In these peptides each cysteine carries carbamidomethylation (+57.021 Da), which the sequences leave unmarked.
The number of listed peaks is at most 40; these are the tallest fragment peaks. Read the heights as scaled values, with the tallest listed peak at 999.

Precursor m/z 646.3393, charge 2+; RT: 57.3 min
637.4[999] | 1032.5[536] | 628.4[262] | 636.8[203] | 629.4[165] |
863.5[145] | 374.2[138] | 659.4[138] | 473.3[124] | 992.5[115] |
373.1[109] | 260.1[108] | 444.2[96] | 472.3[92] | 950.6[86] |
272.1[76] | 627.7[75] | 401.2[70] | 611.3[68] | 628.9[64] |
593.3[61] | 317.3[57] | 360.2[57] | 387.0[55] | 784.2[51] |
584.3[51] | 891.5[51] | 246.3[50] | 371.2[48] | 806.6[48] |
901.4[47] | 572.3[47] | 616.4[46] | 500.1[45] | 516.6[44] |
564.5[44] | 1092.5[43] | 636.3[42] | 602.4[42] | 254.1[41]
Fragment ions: y2 (246.3), b3-NH3 (254.1), y3 (317.3), y4 (374.2), a5 (401.2), y5 (473.3), y6 (572.3), b7-NH3 (616.4), precursor-H2O^2 (637.4), y7 (659.4), y9 (863.5), b10-NH3 (901.4), y10 (950.6), y12 (1092.5)
Suggested sequence: QAAASGFSVVGAAR [0.99]
Matched intensity: 44% | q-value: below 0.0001 | Precursor neutral mass: 1290.664 Da

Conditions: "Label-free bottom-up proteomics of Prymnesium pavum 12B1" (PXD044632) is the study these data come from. Source organism: Prymnesium parvum. Lyophilized cells lysed in urea/SDS buffer, sonicated, reduced (DTT), alkylated (IAA), trypsin digested; nanoLC C18 (150 mm) 183-min gradient, Orbitrap Fusion positive mode, data-dependent HCD with ion-trap MS2. Sample details: strain: 12B1; material: lyophilized cell pellet; extract: tryptic peptides (urea/SDS lysate). The digest was prepared with trypsin. Instrument = Orbitrap Fusion; fragmentation = CID. Fragment tolerance: 0.5 m/z.